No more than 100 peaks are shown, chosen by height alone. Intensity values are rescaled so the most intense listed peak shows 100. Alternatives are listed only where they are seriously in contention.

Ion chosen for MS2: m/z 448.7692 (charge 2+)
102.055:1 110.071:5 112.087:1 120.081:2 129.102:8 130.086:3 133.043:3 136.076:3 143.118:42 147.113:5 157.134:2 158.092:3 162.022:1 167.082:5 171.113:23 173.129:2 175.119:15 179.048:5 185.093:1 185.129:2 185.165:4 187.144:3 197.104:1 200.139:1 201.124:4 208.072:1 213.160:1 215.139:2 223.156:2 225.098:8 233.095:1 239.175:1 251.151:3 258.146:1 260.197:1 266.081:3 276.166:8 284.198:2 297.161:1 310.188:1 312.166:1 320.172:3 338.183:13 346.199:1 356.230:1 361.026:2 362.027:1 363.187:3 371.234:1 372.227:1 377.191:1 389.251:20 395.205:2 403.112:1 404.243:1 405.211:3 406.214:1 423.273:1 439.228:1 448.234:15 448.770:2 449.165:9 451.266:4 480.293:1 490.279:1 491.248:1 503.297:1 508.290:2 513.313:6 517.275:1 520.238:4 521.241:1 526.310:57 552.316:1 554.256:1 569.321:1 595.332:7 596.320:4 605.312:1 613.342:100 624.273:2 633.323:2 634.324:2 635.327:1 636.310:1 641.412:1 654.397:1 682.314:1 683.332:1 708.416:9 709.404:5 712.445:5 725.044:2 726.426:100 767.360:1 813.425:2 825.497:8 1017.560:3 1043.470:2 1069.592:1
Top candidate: AVLSHITR - near certain
Mods: none; Precursor error: -0.1 ppm; Matched intensity: 77%; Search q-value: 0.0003; From protein: Uncharacterized protein (g.25157, A0A1B6EMT4); Peptide ends: one end was not made by the enzyme
Fragment assignments:
Imm-H: 110.071
Imm-R-NH3: 112.087
a2: 143.118
y1-NH3: 158.092
b2: 171.113
int(LS-CO): 173.129
y1: 175.119
int(VL-CO): 185.165
int(IT-CO): 187.144
int(SH-CO): 197.104
int(LS): 201.124
int(VL): 213.160
int(IT): 215.139
int(HI-CO): 223.156
int(SH): 225.098
int(HI): 251.151
y2: 276.166
b3: 284.198
int(LSH-H2O): 320.172
int(LSH): 338.183
y3-NH3: 372.227
y3: 389.251
y7-H2O++: 404.243
int(SHIT): 439.228
parent++: 448.770
int(LSHI): 451.266
a5: 480.293
b5-H2O: 490.279
b5: 508.290
y4: 526.310
y5-H2O: 595.332
y5-NH3: 596.320
y5: 613.342
y6-H2O: 708.416
y6-NH3: 709.404
y6: 726.426
y7: 825.497

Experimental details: Sample details: organism: Cuerna striata; material: spermatostyles (pooled from several males); extract: SDS-PAGE gel slice, in-gel tryptic digest; fraction: gel slice 4. Enzyme: trypsin. Spectra were acquired on Orbitrap Fusion Lumos.